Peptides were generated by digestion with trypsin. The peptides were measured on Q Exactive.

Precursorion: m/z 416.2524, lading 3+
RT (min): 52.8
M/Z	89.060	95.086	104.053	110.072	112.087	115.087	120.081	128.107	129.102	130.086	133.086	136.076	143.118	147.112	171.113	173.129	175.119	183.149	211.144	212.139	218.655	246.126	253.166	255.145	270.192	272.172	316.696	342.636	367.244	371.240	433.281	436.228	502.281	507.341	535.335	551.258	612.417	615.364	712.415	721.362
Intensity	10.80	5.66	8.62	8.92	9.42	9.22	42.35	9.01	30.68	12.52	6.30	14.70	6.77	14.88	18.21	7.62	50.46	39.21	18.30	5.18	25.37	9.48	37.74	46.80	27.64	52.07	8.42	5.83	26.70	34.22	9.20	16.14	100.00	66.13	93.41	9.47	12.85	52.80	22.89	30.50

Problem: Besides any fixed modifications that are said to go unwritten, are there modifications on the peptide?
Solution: No, nothing to report.

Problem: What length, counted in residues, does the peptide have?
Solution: Residues: 11.

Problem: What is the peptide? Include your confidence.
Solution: LRPPAPLMVPR
Confidence: 99%

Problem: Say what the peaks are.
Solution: 104.053 = imm(M), 112.087 = imm(R-NH3), 175.119 = y1, 183.149 = internal PL-CO, 211.144 = internal PL, 253.166 = b2-NH3, 255.145 = y2-NH3, 270.192 = b2, 272.172 = y2, 316.696 = b6^2, 367.244 = b3, 371.240 = y3, 502.281 = y4, 507.341 = a5, 535.335 = b5, 615.364 = y5, 712.415 = y6

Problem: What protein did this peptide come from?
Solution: Cytochrome P450 71A19 (CYP71A19, Q9T0K0), residues 354 to 364; it is shared, with other genes numbering 3.

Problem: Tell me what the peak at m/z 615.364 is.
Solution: mz=615.364; ion=y5; description=the last 5 residues (LMVPR), charge 1+

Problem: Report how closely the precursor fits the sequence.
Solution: The m/z should be 416.2533 in theory, so the error is -2.1 ppm.